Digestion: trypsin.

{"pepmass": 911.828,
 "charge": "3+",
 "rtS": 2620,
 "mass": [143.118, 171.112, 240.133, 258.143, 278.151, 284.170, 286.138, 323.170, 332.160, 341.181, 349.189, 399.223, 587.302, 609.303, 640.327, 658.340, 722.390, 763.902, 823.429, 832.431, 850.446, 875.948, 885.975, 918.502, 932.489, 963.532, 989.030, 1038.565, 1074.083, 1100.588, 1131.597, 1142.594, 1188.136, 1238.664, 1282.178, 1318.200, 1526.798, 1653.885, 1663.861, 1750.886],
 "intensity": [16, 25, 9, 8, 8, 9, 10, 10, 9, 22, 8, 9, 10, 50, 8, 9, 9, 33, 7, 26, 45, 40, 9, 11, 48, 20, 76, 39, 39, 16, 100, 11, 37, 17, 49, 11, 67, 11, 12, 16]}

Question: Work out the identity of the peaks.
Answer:
y2 +MK 278.151
y3 +A 349.189
y5 +PY 609.303
y6 +L 722.390
y8 +GA 850.446
y9 +I 963.532
y10 +H 1100.588
y14 1526.798
y14^2+ 763.902
y15 +H 1663.861
y15^2+ 832.431
y16 +S 1750.886
y16^2+ 875.948
y17^2+ +L 932.489
y18^2+ +L 989.030
y19^2+ +V 1038.565
y20^2+ +A 1074.083
y21^2+ +D 1131.597
y22^2+ +I 1188.136
y23^2+ +T 1238.664
y24^2+ +S 1282.178
b2 +VA 171.112
b3 +S 258.143
b6 +TID 587.302
b7 +A 658.340
b17^2+ 885.975
y3-NH3 332.160
y15-H2O^2+ 823.429
b3-H2O 240.133
b4-H2O 341.181
b7-H2O 640.327
a2 143.118
int DAV 286.138
int IDAV 399.223

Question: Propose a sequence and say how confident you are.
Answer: VASTIDAVLLSHPDTLHIGALPYAMK - 99%

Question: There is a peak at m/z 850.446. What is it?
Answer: Ion y8 is the peak at m/z 850.446: the last 8 residues (GALPYAMK), charge 1+.